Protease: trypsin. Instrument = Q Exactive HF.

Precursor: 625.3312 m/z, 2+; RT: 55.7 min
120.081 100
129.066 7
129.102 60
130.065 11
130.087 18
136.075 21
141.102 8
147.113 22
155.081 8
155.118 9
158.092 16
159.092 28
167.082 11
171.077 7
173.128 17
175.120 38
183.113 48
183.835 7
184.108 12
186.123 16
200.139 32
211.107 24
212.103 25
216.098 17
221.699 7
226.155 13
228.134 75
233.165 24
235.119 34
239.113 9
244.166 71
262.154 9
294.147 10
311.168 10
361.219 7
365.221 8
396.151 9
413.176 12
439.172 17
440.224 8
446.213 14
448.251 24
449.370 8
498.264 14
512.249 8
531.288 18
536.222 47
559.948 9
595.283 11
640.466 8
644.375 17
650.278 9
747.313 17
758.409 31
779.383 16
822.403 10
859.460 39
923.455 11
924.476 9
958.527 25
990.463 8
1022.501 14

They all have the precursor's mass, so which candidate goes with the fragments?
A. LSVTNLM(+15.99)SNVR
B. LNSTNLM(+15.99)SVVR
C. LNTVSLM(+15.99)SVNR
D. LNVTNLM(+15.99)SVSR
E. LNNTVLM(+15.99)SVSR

Candidate D. Matched b and y ions per candidate: 1 for A, 2 for B, 3 for C, 8 for D and 6 for E.

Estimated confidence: firm
Annotation: 228.13 b2 | 859.46 y8-CH4SO | 175.12 y1 | 200.14 a2 | 758.41 y7-CH4SO | 958.53 y9-CH4SO | 211.11 b2-NH3 | 448.25 y4 | 531.29 y5-CH4SO | 644.38 y6-CH4SO | 158.09 y1-NH3 | 595.28 y5 | 923.46 y8 | 822.40 y7 | 262.15 y2 | 361.22 y3